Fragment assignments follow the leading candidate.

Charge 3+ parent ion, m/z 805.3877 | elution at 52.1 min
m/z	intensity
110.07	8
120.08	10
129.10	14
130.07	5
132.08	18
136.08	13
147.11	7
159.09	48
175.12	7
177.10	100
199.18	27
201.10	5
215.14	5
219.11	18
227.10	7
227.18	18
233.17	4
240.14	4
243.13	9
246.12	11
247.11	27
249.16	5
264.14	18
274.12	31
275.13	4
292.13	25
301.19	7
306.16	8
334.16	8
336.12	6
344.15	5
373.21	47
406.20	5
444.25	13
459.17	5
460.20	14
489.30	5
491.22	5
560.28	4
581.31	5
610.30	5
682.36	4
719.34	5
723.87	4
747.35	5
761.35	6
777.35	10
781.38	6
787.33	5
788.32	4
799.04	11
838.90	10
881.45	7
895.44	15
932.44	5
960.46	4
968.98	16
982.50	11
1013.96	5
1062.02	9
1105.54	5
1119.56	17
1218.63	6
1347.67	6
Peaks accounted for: {"147.11": "y1 +K", "373.21": "y3 +PE", "444.25": "y4 +A", "581.31": "y5 +H", "682.36": "y6 +T", "881.45": "y8 +AQ", "982.50": "y9 +T", "1119.56": "y10 +H", "560.28": "y10 2+", "1218.63": "y11 +V", "1347.67": "y12 +E", "723.87": "y13 2+ +V", "781.38": "y14 2+ +D", "838.90": "y15 2+ +D", "895.44": "y16 2+ +I", "968.98": "y17 2+ +F", "1062.02": "y18 2+ +W", "1105.54": "y19 2+ +S", "292.13": "b2 +[Carbamidomethyl]-FS", "129.10": "y1-H2O", "960.46": "y17-NH3 2+", "274.12": "b2-H2O", "460.20": "b3-H2O", "177.10": "a1", "264.14": "a2", "227.10": "internal-PE", "306.16": "internal-WF-CO", "334.16": "internal-WF", "344.15": "internal-IDD", "459.17": "internal-DDVE", "491.22": "internal-FIDD", "110.07": "imm(H)", "120.08": "imm(F)", "159.09": "imm(W)"}
ID: [Carbamidomethyl]-FSWFIDDVEVHTAQTHAPEK
ID confidence: medium
Could also be: none
Measured neutral mass: 2413.141 Da

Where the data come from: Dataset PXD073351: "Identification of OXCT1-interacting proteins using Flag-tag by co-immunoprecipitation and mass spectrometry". Source organism: Homo sapiens. Sample conditions: strain: Huh7; material: cells; extract: Flag immunoprecipitate, in-gel trypsin digest. The sample was digested using trypsin. Acquired on Q Exactive HF-X with HCD.